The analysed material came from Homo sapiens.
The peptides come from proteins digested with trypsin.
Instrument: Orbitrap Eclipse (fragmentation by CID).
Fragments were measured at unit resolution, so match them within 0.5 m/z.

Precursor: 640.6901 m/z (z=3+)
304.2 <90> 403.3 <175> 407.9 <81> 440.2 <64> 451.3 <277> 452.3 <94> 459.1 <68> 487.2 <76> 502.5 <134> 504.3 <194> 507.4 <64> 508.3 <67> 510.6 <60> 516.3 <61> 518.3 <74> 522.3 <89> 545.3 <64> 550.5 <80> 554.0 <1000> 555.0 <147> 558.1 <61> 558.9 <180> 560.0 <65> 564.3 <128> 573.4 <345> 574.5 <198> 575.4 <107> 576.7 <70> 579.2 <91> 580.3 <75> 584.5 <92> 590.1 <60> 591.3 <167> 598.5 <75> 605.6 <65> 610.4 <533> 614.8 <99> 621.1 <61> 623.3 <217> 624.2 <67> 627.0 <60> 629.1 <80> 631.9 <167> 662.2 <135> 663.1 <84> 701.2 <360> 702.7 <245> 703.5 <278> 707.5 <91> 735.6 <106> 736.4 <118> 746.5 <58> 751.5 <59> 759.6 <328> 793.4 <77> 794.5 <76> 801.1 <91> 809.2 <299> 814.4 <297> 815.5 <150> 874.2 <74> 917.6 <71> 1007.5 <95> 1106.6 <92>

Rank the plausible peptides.
[TMTpro]-LSQMDQVIQGLVER [near certain, 99%]

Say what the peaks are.
304.2,y2+
403.3,y3+
407.9,y7++
516.3,y4+
554.0,b7++
573.4,y5+
579.2,y10++
610.4,b8++
701.2,y6+
736.4,a4+
746.5,b4-H2O+
759.6,b11++
809.2,b12++
814.4,y7+
815.5,y7+ isotope
1007.5,b6+
1106.6,b7+

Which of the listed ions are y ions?
y2, y3, y4, y5, y6, y7 and y10.

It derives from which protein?
GPI ethanolamine phosphate transferase 3, catalytic subunit (PIGO, Q8TEQ8), residues 252 to 265.

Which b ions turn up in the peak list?
b6, b7, b8, b11 and b12.

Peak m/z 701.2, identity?
m/z 701.2 is y6+: the last 6 residues (QGLVER), charge 1+.